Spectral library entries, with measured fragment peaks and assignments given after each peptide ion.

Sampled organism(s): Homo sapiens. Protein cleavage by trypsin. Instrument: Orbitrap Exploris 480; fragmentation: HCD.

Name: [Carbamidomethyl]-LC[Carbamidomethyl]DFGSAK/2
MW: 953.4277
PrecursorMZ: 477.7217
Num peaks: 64
110.071 2
120.081 2 imm. F
129.102 10 y1-H2O
129.114 1
130.086 5 y1-NH3
133.043 4 imm. C(cam)
139.051 2
143.118 100 a1
145.043 3
147.113 11 y1
149.045 12
150.045 3
167.056 4
188.140 6
200.139 1 y2-H2O
218.151 5 y2
221.084 12
223.082 3
225.043 8
226.043 5
227.042 2
239.095 8
241.095 3
258.127 3
263.103 1 DF internal
276.067 4 C[Carbamidomethyl]D internal
281.049 3
283.049 2
286.121 1
295.103 7
296.104 9
297.100 5
299.062 5
300.062 6
301.058 3
303.147 3 a2
305.181 5 y3
313.115 1
314.116 2
331.144 1 b2
344.193 2 y4-H2O
356.070 2
362.203 9 y4
369.123 2
370.122 8
371.120 6
389.141 1
398.669 2
401.146 2
404.233 1
407.149 1
423.130 1 C[Carbamidomethyl]DF internal
428.758 3
446.173 1 b3
509.271 15 y5
567.186 1
624.299 21 y6
710.402 1
766.321 2 y7-H2O
767.312 3
784.329 30 y7
786.327 1
796.329 8
856.505 6
ID confidence: fairly confident

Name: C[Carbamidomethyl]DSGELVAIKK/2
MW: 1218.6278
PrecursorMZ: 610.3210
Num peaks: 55
129.102 89 y1-H2O
130.087 18 y1-NH3
133.043 62 a1
136.076 21
147.113 39 y1
165.055 15
182.081 20
185.056 32
187.073 8 GE internal
221.085 17
228.111 9
230.058 45
239.093 8
248.070 20 a2
257.198 13 y2-H2O
258.055 11 b2-H2O
259.039 15
274.104 15 SGE internal
275.209 64 y2
276.065 75 b2
281.053 10
284.195 10 LVA internal
299.063 17
300.159 10
355.069 100
356.068 15
363.098 31 b3
387.190 9 SGEL internal
388.292 21 y3
400.979 10
415.037 12
459.328 51 y4
468.252 9
470.261 11
511.263 21
512.273 10
531.152 11 b5-H2O
532.139 12
539.281 9
549.163 13 b5
557.296 17
558.399 32 y5
601.318 19 parent-H2O++
644.233 13 b6-H2O
657.364 9
671.481 27 y6
672.316 10
760.372 10
787.379 22
788.381 27
800.520 16 y7
857.553 38 y8
944.573 77 y9
1059.607 28 y10
1060.590 11
ID confidence: confident

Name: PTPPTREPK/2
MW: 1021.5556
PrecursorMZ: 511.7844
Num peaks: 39
126.055 1
126.091 2
129.102 2 y1-H2O
147.113 2 y1
153.102 2
155.081 1
171.113 32 a2
181.097 8 b2-H2O
199.108 18 b2
226.156 2 y2-H2O
244.166 10 y2
278.151 1 b3-H2O
348.687 6
355.203 3
364.208 17 y6++
403.730 6 y7-H2O++
412.735 100 y7++
441.245 1
452.262 2 PPTR internal
463.258 4 y8++
468.253 2
484.251 2 PTRE internal
553.308 1
564.280 1
581.304 8 PPTRE internal
599.315 3
630.356 4 y5
696.365 5
709.397 3 y6-H2O
710.386 3 y6-NH3
727.409 45 y6
779.405 2 b7
780.423 1
806.450 2 y7-H2O
807.438 4 y7-NH3
824.462 53 y7
881.479 2
925.512 4 y8
935.495 4
ID confidence: confident

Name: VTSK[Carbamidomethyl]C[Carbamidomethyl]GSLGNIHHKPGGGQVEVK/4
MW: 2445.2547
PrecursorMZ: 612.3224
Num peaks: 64
169.097 14
173.128 47 a2
183.113 10 b2-H2O
186.124 20
201.123 30 b2
228.135 9 b4-H2O++
246.182 55 y2
256.130 29
266.161 22 HK internal
275.127 14 HH internal
403.222 9 HHK internal
424.899 9 y12+++
435.738 31 y9++
495.216 11
499.787 8 y10++
551.761 15
562.293 8 y21++++
562.540 18 y21++++ M+1
562.792 11 y21++++ M+2
568.318 18 y11++
587.550 22 y22++++
587.803 21 b11++
608.070 10 parent-NH3++++
608.322 12 parent-NH3++++ M+1
625.301 16
636.844 26 y12++
645.325 8
656.331 14 b12++
658.328 17 b19+++
658.669 27 y19+++
659.344 8
667.665 9
687.369 11
688.843 12
690.329 8 b6
691.347 9 b20+++
701.348 11
719.371 8
720.377 11 y20+++
724.360 9
725.366 10
729.039 8
734.368 27 b21+++
739.370 11
749.382 28 y21+++
750.401 15 y14++
759.348 12 b7-H2O
773.419 20 y8
774.411 8
777.363 12 b7
778.921 35 y15++
783.072 34 y22+++
789.412 8
835.456 9 y16++
865.421 8
870.469 100 y9
887.447 8
907.481 16 y18++
907.994 9
987.507 20 y19++
989.436 9
998.569 20 y10
1061.508 12 b10
1135.624 11 y11
ID confidence: fairly confident